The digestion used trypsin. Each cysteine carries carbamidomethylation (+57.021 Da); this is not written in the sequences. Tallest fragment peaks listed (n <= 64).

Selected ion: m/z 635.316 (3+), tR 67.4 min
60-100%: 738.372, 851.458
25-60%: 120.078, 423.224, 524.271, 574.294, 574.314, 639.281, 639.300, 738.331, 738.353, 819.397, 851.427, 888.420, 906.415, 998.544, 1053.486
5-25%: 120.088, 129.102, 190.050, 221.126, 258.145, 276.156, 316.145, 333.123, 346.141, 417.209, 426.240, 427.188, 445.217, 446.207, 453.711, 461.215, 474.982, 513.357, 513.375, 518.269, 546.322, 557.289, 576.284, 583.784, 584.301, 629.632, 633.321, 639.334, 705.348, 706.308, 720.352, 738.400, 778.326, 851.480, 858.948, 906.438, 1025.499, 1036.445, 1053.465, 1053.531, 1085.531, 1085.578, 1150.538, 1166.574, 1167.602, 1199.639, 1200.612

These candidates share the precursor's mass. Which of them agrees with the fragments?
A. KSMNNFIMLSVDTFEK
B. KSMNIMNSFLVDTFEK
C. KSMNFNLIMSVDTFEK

B: KSMNIMNSFLVDTFEK.

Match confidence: 99%
What each peak is: 120.078 -> imm. F; 129.102 -> y1-H2O; 258.145 -> y2-H2O; 276.156 -> y2; 333.123 -> internal SMN; 423.224 -> y3; 446.207 -> internal SMNI; 453.711 -> b8^2+; 461.215 -> b4; 524.271 -> y4; 574.294 -> b5; 583.784 -> b10^2+; 629.632 -> parent-NH3^3+; 633.321 -> b11^2+; 639.300 -> y5; 705.348 -> b6; 720.352 -> y6-H2O; 738.372 -> y6; 819.397 -> b7; 851.458 -> y7; 888.420 -> y15^2+; 906.415 -> b8; 1036.445 -> b9-NH3; 1053.486 -> b9; 1085.531 -> y9; 1166.574 -> b10